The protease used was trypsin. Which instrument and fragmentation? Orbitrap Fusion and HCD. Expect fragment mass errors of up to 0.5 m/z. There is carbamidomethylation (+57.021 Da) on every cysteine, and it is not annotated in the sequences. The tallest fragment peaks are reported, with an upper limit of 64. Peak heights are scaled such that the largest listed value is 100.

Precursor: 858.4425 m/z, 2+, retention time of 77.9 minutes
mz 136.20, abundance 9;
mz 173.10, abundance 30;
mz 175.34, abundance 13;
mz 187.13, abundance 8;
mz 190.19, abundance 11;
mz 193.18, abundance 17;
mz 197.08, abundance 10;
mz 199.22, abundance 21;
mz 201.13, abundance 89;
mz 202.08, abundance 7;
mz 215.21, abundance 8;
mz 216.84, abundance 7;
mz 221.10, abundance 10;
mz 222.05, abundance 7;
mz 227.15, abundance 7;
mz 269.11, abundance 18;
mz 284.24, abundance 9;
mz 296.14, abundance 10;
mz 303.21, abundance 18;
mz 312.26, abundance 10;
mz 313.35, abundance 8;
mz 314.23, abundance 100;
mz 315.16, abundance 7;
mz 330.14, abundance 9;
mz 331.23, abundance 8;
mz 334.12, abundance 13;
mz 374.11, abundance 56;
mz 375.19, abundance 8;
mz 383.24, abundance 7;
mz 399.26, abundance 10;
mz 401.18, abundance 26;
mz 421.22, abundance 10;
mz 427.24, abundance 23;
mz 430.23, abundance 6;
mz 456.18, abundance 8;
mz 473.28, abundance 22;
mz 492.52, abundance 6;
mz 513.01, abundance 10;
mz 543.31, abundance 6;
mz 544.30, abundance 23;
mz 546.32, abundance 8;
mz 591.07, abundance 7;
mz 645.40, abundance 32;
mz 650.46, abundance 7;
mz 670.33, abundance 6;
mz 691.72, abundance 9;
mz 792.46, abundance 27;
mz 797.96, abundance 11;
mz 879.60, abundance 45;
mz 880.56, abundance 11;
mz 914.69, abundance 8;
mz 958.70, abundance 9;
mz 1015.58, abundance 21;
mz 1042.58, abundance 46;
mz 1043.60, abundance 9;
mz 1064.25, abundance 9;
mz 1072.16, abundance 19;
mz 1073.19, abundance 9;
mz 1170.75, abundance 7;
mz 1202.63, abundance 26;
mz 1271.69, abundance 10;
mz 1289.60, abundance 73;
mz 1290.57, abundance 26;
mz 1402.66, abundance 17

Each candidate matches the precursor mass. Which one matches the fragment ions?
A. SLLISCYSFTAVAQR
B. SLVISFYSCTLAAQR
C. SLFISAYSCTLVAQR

A, SLLISCYSFTAVAQR. Matches (b and y ions) = 15 for A, 5 for B and 5 for C.

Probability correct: 0.99
What each peak is: 175.34 [y1], 303.21 [y2], 374.11 [y3], 473.28 [y4], 544.30 [y5], 645.40 [y6], 792.46 [y7], 879.60 [y8], 1042.58 [y9], 1202.63 [y10], 1289.60 [y11], 1402.66 [y12], 201.13 [b2], 314.23 [b3], 427.24 [b4], 456.18 [y4-NH3], 1271.69 [y11-H2O], 296.14 [b3-H2O], 173.10 [a2], 399.26 [a4], 136.20 [Imm-Y], 375.19 [y3 iso1], 880.56 [y8 iso1], 1043.60 [y9 iso1], 1290.57 [y11 iso1]